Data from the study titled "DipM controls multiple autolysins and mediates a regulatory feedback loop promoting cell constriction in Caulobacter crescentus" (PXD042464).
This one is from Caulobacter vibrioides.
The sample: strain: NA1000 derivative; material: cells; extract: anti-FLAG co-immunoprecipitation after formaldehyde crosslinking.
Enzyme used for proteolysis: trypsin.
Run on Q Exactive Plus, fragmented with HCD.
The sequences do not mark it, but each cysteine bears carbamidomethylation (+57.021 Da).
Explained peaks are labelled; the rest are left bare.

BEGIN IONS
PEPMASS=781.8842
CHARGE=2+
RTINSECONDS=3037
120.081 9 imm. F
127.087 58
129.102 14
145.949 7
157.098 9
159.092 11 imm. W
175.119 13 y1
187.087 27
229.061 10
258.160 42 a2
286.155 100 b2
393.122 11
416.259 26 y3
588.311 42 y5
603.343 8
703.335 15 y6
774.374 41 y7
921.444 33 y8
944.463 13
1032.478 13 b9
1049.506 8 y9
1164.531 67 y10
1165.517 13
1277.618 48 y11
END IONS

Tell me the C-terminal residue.
Arginine, symbol R.

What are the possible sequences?
VWIDQFADGDLQR
Confidence: 99%

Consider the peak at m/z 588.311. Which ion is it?
The peak at m/z 588.311 is assigned to y5, which represents the last 5 residues (GDLQR), charge 1+.

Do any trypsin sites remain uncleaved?
There are none.